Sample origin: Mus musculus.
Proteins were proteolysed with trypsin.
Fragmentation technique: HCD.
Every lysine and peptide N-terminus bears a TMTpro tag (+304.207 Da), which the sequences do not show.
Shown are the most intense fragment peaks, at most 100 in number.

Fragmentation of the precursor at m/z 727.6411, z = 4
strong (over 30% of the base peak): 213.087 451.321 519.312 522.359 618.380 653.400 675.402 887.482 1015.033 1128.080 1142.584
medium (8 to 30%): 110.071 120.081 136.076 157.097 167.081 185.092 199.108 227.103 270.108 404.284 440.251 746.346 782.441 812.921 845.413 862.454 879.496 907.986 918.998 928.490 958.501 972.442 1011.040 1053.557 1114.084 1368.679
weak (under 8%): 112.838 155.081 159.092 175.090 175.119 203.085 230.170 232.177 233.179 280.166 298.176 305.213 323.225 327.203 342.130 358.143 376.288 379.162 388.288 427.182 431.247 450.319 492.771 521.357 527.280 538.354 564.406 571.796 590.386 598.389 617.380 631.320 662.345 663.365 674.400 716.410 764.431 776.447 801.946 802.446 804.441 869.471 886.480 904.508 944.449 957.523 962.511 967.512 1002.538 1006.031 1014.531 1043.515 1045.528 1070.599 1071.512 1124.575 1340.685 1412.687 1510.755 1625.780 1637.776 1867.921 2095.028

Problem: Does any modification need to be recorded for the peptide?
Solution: None to report.

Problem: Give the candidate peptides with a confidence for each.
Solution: VDVGPDPSLVYRPDVDPEMAK
Match confidence: 99%

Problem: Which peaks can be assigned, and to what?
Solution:
522.359	y2
451.321	y1
887.482	b6
675.402	b4
1015.033	b16^2
653.400	y3
519.312	b2
618.380	b3
1128.080	b18^2
213.087	internal PD
879.496	y5
227.103	internal PE
270.108	internal GPD
1011.040	y15^2
404.284	b1
199.108	internal PE-CO
136.076	immonium Y
185.092	internal PS
907.986	b14^2
862.454	y12^2
812.921	y11^2
167.081	internal PS-H2O
440.251	y5^2
782.441	y4
157.097	internal VG
1053.557	b8-H2O
918.998	y13^2
175.090	internal MA-CO
155.081	internal GP
305.213	intact tag
802.446	b12^2 iso1
962.511	y14^2
376.288	a1
327.203	y3^2
957.523	b15^2
427.182	internal PDVD
1006.031	b16-H2O^2
280.166	internal PSL-H2O
590.386	a3
801.946	b12^2
431.247	y5-H2O^2
342.130	internal DPE
298.176	internal PSL
869.471	b6-H2O
358.143	internal PEM
716.410	internal PSLVYR
764.431	y4-H2O
203.085	internal MA

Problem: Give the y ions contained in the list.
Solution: y1, y2, y3, y4, y5, y11, y12, y13, y14 and y15.

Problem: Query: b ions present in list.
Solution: b1, b2, b3, b4, b6, b12, b14, b15, b16 and b18.

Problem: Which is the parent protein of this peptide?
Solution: Inositol oxygenase (Miox, Q9QXN5), residues 3 to 23.